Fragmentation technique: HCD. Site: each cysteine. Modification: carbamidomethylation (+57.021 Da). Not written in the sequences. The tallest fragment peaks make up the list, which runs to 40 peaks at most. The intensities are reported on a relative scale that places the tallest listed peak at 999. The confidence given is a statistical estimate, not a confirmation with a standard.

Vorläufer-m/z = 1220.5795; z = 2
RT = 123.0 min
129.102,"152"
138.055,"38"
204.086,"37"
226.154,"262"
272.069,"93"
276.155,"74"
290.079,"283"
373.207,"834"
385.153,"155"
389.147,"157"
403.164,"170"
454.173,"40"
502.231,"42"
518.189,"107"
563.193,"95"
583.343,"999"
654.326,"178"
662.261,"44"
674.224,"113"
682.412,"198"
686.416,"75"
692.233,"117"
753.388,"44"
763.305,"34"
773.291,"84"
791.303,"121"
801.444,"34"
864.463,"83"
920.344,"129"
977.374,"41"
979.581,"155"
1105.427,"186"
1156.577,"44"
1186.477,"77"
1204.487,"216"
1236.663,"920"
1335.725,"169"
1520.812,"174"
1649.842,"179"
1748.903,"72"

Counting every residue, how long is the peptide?
21 residues long.

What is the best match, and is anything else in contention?
ECICEVEGQVPCPSLVPLPKE (confidence 99%)

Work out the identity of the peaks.
int PK at 226.15, b2-H2O at 272.07, y2 at 276.16, b2 at 290.08, y3 at 373.21, b3-H2O at 385.15, int CEV at 389.15, b3 at 403.16, int ICEV at 502.23, int CEVE at 518.19, b4 at 563.19, y5 at 583.34, int PCPSLV at 654.33, b5-H2O at 674.22, y6 at 682.41, b5 at 692.23, a6 at 763.31, b6-H2O at 773.29, b6 at 791.30, b7 at 920.34, b8 at 977.37, y9 at 979.58, b9 at 1105.43, b10-H2O at 1186.48, b10 at 1204.49, y11 at 1236.66, y12 at 1335.73, y14 at 1520.81, y15 at 1649.84

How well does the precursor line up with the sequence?
Using the theoretical m/z of 1220.5815, one obtains an error of -1.6 ppm.

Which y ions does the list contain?
y2, y3, y5, y6, y9, y11, y12, y14 and y15.